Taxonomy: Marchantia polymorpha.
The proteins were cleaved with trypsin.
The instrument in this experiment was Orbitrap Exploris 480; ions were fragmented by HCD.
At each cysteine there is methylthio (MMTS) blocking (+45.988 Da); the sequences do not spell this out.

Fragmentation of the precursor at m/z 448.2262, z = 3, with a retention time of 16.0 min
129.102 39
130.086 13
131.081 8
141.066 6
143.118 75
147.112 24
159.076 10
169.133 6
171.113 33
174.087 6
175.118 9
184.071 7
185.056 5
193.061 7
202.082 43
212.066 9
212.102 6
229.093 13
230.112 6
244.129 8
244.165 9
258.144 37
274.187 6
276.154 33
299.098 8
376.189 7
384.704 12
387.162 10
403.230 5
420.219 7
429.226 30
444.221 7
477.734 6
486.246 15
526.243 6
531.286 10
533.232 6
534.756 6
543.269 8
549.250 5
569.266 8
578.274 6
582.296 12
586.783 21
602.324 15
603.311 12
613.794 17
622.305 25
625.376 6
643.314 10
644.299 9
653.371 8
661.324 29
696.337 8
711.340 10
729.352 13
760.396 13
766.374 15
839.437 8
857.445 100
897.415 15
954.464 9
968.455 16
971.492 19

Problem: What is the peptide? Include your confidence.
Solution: VASNNPVNRDEK
Probability correct: 0.99

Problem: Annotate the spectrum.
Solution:
  857.445 y7
  143.118 a2
  202.082 int(SN)
  129.102 y1-H2O
  258.144 b3
  171.113 b2
  276.154 y2
  429.226 y7²⁺
  661.324 y5
  622.305 y11²⁺
  147.112 y1
  586.783 y10²⁺
  971.492 y8
  613.794 y11-NH3²⁺
  486.246 y8²⁺
  130.086 y1-NH3
  229.093 int(NN)
  760.396 y6
  582.296 int(PVNRD)
  159.076 int(AS)
  711.340 int(PVNRDE)
  643.314 y5-H2O
  387.162 int(ASNN)
  644.299 y5-NH3
  954.464 y8-NH3
  839.437 y7-H2O
  131.081 int(AS-CO)
  543.269 y9²⁺
  184.071 int(SN-H2O)
  420.219 y7-H2O²⁺
  174.087 int(SN-CO)
  141.066 int(AS-H2O)
  477.734 y8-NH3²⁺
  578.274 y10-NH3²⁺
  534.756 y9-NH3²⁺
  212.102 int(NP)

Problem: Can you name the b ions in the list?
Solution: b2 and b3.

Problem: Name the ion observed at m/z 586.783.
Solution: What appears at m/z 586.783 is y10²⁺, namely the last 10 residues (SNNPVNRDEK), charge 2+.

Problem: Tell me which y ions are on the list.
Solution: y1, y2, y5, y6, y7, y8, y9, y10 and y11.

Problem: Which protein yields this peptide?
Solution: PB1 domain-containing protein (AXG93_2528s2100, A0A176WRB9), residues 316 to 327; the same sequence is also encoded elsewhere (other genes: 1).